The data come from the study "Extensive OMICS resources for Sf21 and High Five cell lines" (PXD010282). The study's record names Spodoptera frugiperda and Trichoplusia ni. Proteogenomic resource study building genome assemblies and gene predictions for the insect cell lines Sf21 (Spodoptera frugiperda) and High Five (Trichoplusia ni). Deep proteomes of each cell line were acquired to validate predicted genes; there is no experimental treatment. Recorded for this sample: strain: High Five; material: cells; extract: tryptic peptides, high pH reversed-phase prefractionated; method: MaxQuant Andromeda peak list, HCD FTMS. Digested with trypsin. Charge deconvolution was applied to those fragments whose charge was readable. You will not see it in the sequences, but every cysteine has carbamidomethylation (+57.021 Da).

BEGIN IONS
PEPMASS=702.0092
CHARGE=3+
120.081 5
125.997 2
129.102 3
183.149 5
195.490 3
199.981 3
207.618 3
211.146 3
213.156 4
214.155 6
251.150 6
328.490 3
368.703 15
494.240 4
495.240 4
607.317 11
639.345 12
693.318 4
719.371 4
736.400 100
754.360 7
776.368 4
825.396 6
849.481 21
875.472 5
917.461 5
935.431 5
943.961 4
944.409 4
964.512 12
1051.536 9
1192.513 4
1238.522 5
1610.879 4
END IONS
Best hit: LHENLM[Oxidation]ANNSDLPSYLTR - 0.50; else LHENLM[Oxidation]ANNSDLPSYITR - 0.50
These differ only by I and L, which have the same mass.
Measured neutral mass: 2103.006 Da
Peaks accounted for (first sequence):
int(LP-CO) 183.149
int(LP) 211.146
b2 251.150
y6++ 368.703
b4 494.240
b5 607.317
y5 639.345
y6-NH3 719.371
y6 736.400
b6 754.360
b7 825.396
y7 849.481
y8 964.512
y9 1051.536
b11-NH3 1238.522